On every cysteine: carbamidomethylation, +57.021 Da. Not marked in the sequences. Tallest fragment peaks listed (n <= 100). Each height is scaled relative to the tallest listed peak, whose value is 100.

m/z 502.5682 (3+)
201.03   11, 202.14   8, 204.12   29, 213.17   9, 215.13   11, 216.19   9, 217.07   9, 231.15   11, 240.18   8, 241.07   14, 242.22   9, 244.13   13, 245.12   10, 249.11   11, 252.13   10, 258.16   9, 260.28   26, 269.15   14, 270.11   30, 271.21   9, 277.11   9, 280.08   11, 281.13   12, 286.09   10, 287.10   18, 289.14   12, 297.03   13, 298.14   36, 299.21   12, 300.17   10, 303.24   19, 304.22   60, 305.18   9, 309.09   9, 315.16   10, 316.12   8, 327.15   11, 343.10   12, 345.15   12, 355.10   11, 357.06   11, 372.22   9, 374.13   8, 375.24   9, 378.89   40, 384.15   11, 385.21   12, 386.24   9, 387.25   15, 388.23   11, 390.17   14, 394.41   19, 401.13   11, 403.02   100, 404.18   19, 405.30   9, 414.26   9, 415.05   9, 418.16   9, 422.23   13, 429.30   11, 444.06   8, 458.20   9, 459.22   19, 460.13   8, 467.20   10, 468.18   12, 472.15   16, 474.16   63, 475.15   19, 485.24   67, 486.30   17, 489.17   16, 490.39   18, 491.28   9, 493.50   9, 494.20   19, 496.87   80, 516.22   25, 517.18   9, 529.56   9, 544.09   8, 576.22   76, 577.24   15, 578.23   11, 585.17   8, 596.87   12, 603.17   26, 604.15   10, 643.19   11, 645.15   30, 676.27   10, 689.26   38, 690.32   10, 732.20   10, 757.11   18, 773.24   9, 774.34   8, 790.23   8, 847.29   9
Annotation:
287.10  a_2 or y_2-NH3
304.22  y_2
315.16  b_2
374.13  a_3
403.02  y_3
404.18  y_3 13C
444.06  b_7-NH3 2+
474.16  y_4
475.15  y_4 13C
496.87  precursor-H2O 3+
603.17  y_5
604.15  y_5 13C
689.26  y_11 2+
732.20  y_6
847.29  y_7
Ranking:
* QWSKEDEEAVER (prob. 99%)
PTMs: none
Elemental formula: C63H96N18O25
Calculated monoisotopic mass: 1504.6794 Da
Mass error: +2.2 ppm
Bonds covered: 8 of 11
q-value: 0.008
Protein's organism: Bacillus subtilis
Neutral mass: 1504.683 Da
Stretches of unproven order: S3-E5, E11-R12

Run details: In terms of species, the sample is from Bacillus subtilis subsp. subtilis NCIB 3610 = ATCC 6051 = DSM 10. Experimental condition: strain: NCIB 3610; material: pellicle biofilm cells; time: 32 h. enzyme=trypsin. The experiment used HCD for fragmentation. MS2 resolution: low (0.5 m/z tolerance).